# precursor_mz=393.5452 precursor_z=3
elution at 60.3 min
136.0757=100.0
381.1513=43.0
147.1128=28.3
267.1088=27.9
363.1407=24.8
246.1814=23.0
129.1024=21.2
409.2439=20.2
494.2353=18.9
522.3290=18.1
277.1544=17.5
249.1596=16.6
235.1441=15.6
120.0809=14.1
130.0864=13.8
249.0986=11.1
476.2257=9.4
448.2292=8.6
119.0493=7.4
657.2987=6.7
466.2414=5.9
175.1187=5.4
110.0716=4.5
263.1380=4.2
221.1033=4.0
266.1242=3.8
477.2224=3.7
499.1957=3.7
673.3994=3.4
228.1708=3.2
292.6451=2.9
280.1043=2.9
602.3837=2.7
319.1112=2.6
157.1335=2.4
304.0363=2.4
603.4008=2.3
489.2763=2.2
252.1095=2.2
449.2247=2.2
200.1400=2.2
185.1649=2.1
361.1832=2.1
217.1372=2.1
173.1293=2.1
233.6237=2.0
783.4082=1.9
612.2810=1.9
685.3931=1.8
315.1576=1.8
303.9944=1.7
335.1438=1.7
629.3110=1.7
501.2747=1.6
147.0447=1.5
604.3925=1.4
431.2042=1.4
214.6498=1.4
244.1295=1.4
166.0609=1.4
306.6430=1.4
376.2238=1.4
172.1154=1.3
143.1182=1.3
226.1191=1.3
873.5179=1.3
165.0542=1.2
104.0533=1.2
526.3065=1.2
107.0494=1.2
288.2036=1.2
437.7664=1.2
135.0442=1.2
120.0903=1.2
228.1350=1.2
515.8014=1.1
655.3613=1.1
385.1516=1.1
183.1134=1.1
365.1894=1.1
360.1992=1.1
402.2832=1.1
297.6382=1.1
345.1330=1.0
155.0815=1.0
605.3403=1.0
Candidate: EHNLYLYVK
Posterior probability: 99%
Other contenders: n/a
PTMs: none
Elemental formula: C56H83N13O15
Theoretical neutral mass: 1177.6132 Da
Bonds covered: 7 of 8
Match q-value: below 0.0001
Organism: Helicobacter cinaedi
Residues the ladder does not order: E1-H2
Peak labels: 147.11 is y1, 246.18 is y2, 409.24 is y3, 522.33 is y4, 685.39 is y5, 267.11 is b2, 381.15 is b3, 494.24 is b4, 657.30 is b5, 129.10 is y1-H2O, 130.09 is y1-NH3, 228.17 is y2-H2O, 249.10 is b2-H2O, 363.14 is b3-H2O, 476.23 is b4-H2O, 466.24 is a4, 200.14 is NL-CO internal, 228.14 is NL internal, 235.14 is YV-CO internal, 249.16 is LY-CO internal, 252.11 is HN internal, 263.14 is YV internal, 277.15 is LY internal, 376.22 is LYV internal, 110.07 is imm(H), 136.08 is imm(Y)

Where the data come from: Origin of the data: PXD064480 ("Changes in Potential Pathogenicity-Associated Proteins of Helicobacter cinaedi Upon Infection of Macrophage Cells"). Sample source (organism): Helicobacter cinaedi CCUG 18818 = ATCC BAA-847. Sample conditions: strain: ATCC BAA-847. Enzyme: trypsin. MS used: Q Exactive HF.